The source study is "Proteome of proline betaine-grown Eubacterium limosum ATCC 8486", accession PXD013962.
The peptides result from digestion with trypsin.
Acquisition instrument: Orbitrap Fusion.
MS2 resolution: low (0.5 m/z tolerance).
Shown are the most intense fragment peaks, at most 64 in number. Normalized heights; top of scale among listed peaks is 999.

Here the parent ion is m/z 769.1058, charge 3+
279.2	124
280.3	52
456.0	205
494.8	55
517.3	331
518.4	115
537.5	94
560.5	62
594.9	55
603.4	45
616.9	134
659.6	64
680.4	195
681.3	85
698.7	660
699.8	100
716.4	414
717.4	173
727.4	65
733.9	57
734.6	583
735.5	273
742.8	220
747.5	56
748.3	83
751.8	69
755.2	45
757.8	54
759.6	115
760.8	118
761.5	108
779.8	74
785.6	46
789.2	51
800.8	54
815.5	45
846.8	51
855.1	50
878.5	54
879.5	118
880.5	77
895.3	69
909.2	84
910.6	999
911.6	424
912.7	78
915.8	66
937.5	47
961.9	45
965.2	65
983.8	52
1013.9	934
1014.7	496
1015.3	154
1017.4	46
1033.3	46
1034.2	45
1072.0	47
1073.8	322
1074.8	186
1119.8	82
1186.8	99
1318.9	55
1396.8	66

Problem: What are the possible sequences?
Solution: KFAAVPQFVMIYPPLILTEK
Reliability: very strong

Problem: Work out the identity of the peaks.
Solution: [(603.4, "y5"), (716.4, "y6"), (910.6, "y8"), (456.0, "y8^2+"), (1073.8, "y9"), (537.5, "y9^2+"), (1186.8, "y10"), (659.6, "y11^2+"), (846.8, "y14^2+"), (895.3, "y15^2+"), (517.3, "b5"), (494.8, "b9^2+"), (1119.8, "b10"), (560.5, "b10^2+"), (616.9, "b11^2+"), (698.7, "b12^2+"), (965.2, "b17^2+"), (1015.3, "y18^2+ or b18^2+"), (518.4, "b5 iso1"), (717.4, "y6 iso1"), (911.6, "y8 iso1"), (1074.8, "y9 iso1")]

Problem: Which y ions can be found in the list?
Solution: y5, y6, y8, y9, y10, y11, y14 and y15.

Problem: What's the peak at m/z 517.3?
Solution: Assignment for m/z 517.3: b5, i.e. the first 5 residues (KFAAV), charge 1+.